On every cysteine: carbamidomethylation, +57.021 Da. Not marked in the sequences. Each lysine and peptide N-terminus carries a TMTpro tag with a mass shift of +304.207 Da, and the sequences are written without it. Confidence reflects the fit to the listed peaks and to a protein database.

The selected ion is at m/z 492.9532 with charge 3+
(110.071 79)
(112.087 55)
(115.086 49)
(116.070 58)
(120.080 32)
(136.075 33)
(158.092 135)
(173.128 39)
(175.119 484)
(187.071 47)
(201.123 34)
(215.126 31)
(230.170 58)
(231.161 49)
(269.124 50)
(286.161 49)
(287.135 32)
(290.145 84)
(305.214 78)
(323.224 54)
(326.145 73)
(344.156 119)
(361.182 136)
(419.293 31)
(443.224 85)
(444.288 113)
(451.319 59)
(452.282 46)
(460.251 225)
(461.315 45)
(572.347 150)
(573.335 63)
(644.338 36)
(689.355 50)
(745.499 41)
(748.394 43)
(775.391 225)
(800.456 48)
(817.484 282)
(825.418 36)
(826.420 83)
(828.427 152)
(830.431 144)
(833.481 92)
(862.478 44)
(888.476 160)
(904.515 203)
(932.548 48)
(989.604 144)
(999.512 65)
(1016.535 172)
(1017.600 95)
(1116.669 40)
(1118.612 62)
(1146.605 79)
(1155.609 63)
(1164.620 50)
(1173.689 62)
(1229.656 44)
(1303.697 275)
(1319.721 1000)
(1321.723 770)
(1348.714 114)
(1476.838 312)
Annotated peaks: 175.119: y1, 361.182: y3, 460.251: y4, 573.335: y5, 775.391: y7, 888.476: y8, 1016.535: y9, 461.315: b1, 231.161: b1^2, 817.484: b4, 904.515: b5, 1017.600: b6, 1116.669: b7, 1173.689: b8, 158.092: y1-NH3, 287.135: y2-NH3, 344.156: y3-NH3, 443.224: y4-NH3, 999.512: y9-NH3, 572.347: b2-NH3, 800.456: b4-NH3, 989.604: a6, 1476.838: precursor, 112.087: R-NH3 immonium, 305.214: intact tag
Likeliest peptide: RQLDSIVGER (0.99)
Modified residues: only the fixed ones; Chemical formula: C56[13C]7H110N18[15N]2O20; Calculated monoisotopic mass: 1475.8381 Da; Precursor mass error: -0.2 ppm; Share of listed intensity explained: 45%; Cleavages seen: 9 of 9

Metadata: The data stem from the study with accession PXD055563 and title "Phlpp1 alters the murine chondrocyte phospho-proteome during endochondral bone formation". Sample origin: Mus musculus. Recorded for this sample: material: chondrocytes; extract: total protein (unenriched); fraction: 11. Proteolysis: trypsin. The spectra were recorded on Orbitrap Fusion Lumos.